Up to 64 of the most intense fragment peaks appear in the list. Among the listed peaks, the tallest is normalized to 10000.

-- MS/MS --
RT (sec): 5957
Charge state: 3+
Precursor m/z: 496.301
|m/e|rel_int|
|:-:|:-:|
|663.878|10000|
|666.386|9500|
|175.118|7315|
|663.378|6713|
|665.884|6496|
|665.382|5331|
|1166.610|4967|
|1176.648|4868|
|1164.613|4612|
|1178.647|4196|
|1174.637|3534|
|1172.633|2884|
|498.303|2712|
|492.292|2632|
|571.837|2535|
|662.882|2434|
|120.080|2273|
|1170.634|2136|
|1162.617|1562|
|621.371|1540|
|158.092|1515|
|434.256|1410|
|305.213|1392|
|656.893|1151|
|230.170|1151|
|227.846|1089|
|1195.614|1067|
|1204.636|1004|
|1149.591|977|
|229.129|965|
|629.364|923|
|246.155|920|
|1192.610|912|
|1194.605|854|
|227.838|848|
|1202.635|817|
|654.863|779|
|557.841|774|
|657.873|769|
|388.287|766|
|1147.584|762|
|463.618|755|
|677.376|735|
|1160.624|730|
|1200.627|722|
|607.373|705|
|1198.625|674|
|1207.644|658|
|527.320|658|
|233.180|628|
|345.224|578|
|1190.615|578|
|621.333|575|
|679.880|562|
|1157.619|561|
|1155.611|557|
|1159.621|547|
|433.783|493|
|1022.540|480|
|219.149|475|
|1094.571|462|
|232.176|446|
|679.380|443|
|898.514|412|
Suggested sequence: (tmtpro)-EK(tmtpro)EFVAR (confidence 0.99)
Modifications: a TMTpro tag on the N-terminus and a TMTpro tag on K2 | Chemical formula: C55[13C]14H113N13[15N]4O18 | Theoretical neutral mass: 1485.8801 Da | Intensity explained: 23% | Bond coverage: 6 of 6 | Protein: Syntaxin-7 (STX7, O15400) | Position in protein: 115-121 | Order taken from the database: none
Interpreted peaks: 175.118 y1, 246.155 y2, 345.224 y3, 492.292 y4, 621.333 y5, 527.320 y6(2+), 434.256 b1, 433.783 b2(2+), 498.303 b3(2+), 571.837 b4(2+), 621.371 b5(2+), 656.893 b6(2+), 158.092 y1-NH3, 229.129 y2-NH3, 120.080 imm(F), 305.213 tag ion

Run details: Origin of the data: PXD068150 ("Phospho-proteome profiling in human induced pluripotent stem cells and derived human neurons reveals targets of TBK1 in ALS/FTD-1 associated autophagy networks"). Species: Homo sapiens. Conditions of this sample: method: TMTpro 18-plex, Orbitrap HCD MS2. The protein sample was treated with trypsin for digestion. How were the ions fragmented? By HCD.